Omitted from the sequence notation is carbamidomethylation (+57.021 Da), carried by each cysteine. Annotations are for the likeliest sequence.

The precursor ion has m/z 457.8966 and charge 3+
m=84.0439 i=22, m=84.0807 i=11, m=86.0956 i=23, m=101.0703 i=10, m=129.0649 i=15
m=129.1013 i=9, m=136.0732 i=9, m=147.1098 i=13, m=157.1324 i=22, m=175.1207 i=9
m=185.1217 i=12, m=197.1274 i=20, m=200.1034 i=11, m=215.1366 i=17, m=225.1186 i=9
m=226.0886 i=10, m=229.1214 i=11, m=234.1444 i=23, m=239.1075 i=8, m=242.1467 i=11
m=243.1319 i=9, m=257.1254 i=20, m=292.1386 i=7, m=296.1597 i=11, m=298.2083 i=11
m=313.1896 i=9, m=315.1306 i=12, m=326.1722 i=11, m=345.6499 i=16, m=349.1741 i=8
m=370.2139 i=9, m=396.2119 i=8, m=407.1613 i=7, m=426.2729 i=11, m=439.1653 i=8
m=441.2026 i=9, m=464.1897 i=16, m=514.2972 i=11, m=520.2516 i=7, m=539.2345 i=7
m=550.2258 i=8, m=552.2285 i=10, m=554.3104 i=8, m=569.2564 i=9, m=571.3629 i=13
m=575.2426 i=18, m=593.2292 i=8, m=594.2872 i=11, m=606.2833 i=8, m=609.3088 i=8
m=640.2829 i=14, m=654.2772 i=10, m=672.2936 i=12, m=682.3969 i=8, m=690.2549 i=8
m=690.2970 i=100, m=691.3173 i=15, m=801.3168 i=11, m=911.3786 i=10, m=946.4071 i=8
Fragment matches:
234.14,y2
349.17,y3
464.19,y4
690.30,y6
345.65,y6 2+
946.41,y8
594.29,y10 2+
298.21,b3
426.27,b4
682.40,b6
129.10,y1-H2O
672.29,y6-H2O
801.32,y7-NH3
157.13,a2
84.04,immonium E-H2O
84.08,immonium K-NH3
86.10,immonium L/I
101.07,immonium Q
Best candidate: ALLQQQPEDDSK [0.99]
Formula: C57H94N16O23
Precursor error: +0.1 ppm
Explained intensity: 43%
Bond coverage: 7 of 11
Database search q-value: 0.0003
Source protein: Signal recognition particle subunit SRP68 (SRP68, Q9UHB9)
Residues: 405-416
Taxon: Homo sapiens

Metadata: This one is from Homo sapiens. Experimental condition: strain: 414C2 induced pluripotent stem cell line; material: cells. The proteins were cleaved with trypsin. The mass spectrometer used for acquisition was TripleTOF 5600.